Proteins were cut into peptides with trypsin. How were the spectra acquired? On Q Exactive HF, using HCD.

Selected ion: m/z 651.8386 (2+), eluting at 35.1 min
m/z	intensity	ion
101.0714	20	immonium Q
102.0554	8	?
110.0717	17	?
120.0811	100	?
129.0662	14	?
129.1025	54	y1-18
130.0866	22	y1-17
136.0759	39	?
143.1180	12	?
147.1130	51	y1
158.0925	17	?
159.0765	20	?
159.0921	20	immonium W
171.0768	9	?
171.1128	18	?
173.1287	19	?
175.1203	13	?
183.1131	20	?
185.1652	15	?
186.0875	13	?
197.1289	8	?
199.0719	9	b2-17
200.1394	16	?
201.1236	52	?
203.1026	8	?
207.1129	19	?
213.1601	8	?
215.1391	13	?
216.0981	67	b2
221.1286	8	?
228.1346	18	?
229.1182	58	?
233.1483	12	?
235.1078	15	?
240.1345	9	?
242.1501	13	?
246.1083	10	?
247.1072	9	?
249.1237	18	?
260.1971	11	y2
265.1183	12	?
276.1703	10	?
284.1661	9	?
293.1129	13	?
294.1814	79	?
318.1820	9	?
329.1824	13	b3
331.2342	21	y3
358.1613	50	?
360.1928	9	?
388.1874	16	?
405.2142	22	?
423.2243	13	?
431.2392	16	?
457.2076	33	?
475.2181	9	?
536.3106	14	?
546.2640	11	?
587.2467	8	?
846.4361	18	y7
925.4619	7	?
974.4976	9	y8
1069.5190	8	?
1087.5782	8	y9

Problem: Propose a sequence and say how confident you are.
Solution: TNLQDDWVAIK, 99%

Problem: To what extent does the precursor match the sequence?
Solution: The m/z calculates to 651.8381, so the error is +0.8 ppm.

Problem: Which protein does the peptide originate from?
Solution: Myosin-5 (MYO5, Q04439), residues 873 to 883.